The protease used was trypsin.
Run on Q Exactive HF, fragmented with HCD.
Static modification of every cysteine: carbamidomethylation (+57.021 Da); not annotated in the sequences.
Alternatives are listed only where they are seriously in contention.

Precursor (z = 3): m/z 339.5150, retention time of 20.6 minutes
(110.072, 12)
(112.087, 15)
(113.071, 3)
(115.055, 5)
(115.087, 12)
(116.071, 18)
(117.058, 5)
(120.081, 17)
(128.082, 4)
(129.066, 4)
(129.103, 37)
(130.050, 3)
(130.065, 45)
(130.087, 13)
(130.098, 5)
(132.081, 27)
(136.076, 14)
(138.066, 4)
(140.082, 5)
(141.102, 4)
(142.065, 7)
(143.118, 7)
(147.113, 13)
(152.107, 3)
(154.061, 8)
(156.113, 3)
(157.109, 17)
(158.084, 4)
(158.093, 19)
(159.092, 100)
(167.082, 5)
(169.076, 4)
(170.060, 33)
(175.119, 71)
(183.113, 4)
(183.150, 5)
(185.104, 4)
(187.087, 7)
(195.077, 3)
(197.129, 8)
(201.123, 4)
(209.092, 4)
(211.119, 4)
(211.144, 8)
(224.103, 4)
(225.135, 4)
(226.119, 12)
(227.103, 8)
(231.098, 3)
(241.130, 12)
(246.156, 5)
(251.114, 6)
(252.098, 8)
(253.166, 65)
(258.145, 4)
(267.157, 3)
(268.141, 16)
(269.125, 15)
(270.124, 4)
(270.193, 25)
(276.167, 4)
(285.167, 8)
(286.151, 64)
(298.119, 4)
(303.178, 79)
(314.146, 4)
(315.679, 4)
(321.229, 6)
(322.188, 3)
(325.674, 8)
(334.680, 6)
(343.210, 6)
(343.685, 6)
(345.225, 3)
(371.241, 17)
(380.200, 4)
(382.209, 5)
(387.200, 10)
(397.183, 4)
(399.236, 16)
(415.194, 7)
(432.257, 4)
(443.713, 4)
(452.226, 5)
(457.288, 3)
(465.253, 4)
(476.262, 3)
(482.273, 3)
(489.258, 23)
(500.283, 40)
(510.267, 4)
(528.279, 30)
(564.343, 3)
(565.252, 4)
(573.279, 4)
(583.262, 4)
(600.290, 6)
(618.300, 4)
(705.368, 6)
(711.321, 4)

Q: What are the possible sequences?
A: LREEWQR - firm, 99%

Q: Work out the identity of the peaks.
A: 175.119 is y1 | 303.178 is y2 | 489.258 is y3 | 618.300 is y4 | 452.226 is y6 2+ | 270.193 is b2 | 399.236 is b3 | 528.279 is b4 | 157.109 is y1-H2O | 158.093 is y1-NH3 | 285.167 is y2-H2O | 286.151 is y2-NH3 | 600.290 is y4-H2O | 443.713 is y6-NH3 2+ | 253.166 is b2-NH3 | 382.209 is b3-NH3 | 510.267 is b4-H2O | 371.241 is a3 | 500.283 is a4 | 397.183 is int(REE-H2O) | 415.194 is int(REE) | 112.087 is imm(R-NH3) | 159.092 is imm(W)

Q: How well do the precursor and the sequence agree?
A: Using the theoretical m/z of 339.5139, one obtains an error of +3.2 ppm.

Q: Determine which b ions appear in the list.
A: b2, b3 and b4.